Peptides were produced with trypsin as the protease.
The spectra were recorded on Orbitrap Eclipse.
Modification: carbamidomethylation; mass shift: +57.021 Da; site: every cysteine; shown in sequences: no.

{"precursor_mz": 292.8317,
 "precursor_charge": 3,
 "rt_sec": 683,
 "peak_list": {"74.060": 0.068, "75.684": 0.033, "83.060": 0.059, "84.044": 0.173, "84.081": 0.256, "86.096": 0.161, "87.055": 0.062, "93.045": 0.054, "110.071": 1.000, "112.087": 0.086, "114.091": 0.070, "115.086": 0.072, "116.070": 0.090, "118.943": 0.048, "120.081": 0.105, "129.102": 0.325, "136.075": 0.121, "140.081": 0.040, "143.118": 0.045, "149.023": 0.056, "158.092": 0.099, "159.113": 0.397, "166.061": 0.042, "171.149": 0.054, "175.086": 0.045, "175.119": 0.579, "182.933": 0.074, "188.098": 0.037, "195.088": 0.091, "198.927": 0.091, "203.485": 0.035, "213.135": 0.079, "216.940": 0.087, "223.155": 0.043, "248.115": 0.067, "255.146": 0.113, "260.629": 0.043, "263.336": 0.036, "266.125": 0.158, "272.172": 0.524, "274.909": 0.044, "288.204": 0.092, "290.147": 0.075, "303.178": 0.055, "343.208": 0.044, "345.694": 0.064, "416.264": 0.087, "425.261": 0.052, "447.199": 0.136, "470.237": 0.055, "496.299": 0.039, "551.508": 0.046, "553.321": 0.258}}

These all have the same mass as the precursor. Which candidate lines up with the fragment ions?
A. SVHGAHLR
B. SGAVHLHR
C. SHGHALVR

A
Matched ions (b and y): 7 for A, 3 for B and 1 for C.

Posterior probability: 99%
Assignments: 175.119 y1, 288.204 y2, 425.261 y3, 213.135 y3^2+, 496.299 y4, 553.321 y5, 345.694 y6^2+, 158.092 y1-NH3, 159.113 a2, 195.088 internal HG, 266.125 internal HGA, 86.096 Imm-L/I, 110.071 Imm-H, 112.087 Imm-R-NH3